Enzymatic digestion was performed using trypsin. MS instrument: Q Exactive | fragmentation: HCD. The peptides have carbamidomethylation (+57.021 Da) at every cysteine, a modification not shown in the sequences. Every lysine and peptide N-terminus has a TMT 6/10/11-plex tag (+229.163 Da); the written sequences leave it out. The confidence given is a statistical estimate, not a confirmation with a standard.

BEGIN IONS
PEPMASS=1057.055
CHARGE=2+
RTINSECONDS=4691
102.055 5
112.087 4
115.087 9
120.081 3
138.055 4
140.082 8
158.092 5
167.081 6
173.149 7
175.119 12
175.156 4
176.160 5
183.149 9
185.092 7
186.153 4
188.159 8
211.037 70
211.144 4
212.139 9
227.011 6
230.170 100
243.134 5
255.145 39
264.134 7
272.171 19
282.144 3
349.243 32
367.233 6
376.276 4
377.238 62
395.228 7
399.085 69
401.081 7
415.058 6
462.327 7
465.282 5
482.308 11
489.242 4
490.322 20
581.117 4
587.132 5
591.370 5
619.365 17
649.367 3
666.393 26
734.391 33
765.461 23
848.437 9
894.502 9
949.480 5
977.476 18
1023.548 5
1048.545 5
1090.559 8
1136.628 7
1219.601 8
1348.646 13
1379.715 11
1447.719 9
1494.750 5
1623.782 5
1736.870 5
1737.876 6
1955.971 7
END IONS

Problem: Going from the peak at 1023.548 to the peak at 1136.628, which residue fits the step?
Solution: Difference 113.080, in line with leucine or isoleucine (L/I) (residue mass 113.084).

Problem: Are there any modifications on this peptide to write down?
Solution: No, none.

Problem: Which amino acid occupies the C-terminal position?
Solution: Arginine, R.

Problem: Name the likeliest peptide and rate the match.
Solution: FLEDNELEEVPSPLPR [confident]

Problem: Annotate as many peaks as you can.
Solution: 102.055 immonium E, 112.087 immonium R-NH3, 120.081 immonium F, 158.092 y1-NH3, 167.081 int PS-H2O, 175.119 y1, 183.149 int PL-CO, 185.092 int PS, 211.144 int PL, 230.170 whole tag, 243.134 int LE, 255.145 y2-NH3, 264.134 int PSP-H2O, 272.171 y2, 282.144 int PSP, 349.243 a1, 377.238 b1, 395.228 int PSPL, 462.327 a2, 465.282 y4-NH3, 482.308 y4, 490.322 b2, 591.370 a3, 619.365 b3, 649.367 y6-NH3, 666.393 y6, 734.391 b4, 765.461 y7, 848.437 b5, 894.502 y8, 949.480 a6, 977.476 b6, 1023.548 y9, 1048.545 precursor-NH3++, 1090.559 b7, 1136.628 y10, 1219.601 b8, 1348.646 b9, 1379.715 y12, 1447.719 b10, 1494.750 y13, 1623.782 y14, 1736.870 y15, 1737.876 y15 M+1

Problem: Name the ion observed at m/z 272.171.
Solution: m/z: 272.171 | Ion: y2 | Description: the last 2 residues (PR), charge 1+

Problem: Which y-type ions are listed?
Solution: y1, y2, y4, y6, y7, y8, y9, y10, y12, y13, y14 and y15.

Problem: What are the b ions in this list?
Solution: b1, b2, b3, b4, b5, b6, b7, b8, b9 and b10.

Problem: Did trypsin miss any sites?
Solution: Zero.